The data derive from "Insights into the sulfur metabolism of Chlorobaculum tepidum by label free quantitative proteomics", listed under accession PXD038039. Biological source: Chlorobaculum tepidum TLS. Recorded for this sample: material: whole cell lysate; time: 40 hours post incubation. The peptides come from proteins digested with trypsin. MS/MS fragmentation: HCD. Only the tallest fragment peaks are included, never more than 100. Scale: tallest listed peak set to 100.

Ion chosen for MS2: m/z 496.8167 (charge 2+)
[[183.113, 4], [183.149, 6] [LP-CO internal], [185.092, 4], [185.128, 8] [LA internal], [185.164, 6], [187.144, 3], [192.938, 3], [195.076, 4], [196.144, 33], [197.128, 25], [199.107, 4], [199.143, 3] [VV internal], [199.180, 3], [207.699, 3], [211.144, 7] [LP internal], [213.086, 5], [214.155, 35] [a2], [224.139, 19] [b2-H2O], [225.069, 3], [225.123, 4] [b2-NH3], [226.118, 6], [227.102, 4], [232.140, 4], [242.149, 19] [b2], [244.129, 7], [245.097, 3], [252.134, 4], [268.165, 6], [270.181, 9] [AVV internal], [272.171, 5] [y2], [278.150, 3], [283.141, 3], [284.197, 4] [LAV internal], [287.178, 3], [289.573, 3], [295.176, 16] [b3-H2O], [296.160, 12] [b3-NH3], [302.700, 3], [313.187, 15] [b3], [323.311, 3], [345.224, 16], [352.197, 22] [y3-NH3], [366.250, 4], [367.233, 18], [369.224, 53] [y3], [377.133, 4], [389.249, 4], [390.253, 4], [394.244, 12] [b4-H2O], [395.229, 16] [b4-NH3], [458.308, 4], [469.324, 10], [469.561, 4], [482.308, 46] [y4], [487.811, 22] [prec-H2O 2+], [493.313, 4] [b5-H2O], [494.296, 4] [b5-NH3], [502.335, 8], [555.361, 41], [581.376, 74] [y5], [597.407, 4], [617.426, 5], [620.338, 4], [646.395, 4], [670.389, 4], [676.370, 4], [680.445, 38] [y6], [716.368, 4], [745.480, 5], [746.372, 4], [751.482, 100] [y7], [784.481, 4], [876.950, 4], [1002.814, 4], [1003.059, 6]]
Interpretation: QLAVVLPPR, almost certain
Modifications: none; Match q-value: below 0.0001; Protein's organism: Chlorobaculum tepidum